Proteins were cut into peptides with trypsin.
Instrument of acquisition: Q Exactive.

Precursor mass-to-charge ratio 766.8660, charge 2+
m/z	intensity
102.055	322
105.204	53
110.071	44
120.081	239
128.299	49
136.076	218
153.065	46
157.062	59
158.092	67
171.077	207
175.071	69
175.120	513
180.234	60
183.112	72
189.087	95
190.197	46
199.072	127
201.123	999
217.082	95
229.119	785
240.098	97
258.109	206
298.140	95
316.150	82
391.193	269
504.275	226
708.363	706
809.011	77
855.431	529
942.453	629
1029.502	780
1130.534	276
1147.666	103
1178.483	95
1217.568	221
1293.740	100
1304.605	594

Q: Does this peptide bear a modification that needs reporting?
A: No, nothing to report.

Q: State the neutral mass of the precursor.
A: Subtract 1.00728 from the m/z and multiply the result by 2: 1531.717 Da.

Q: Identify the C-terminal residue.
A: Arginine (R)

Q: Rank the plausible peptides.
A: VESSTSSFGFISER
Confidence: 99%

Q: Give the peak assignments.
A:
m/z 201.123: a2
m/z 229.119: b2
m/z 1029.502: y9
m/z 708.363: y6
m/z 942.453: y8
m/z 1304.605: y12
m/z 855.431: y7
m/z 175.120: y1
m/z 102.055: E immonium
m/z 1130.534: y10
m/z 391.193: y3
m/z 120.081: F immonium
m/z 504.275: y4
m/z 1217.568: y11
m/z 171.077: internal-ST-H2O
m/z 199.072: internal-ES-H2O
m/z 217.082: internal-ES
m/z 298.140: b3-H2O
m/z 189.087: internal-ST
m/z 316.150: b3
m/z 175.071: internal-SS
m/z 158.092: y1-NH3
m/z 157.062: internal-SS-H2O

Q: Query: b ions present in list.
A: b2 and b3.

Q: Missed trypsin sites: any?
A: The peptide contains none.

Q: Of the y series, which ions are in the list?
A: y1, y3, y4, y6, y7, y8, y9, y10, y11 and y12.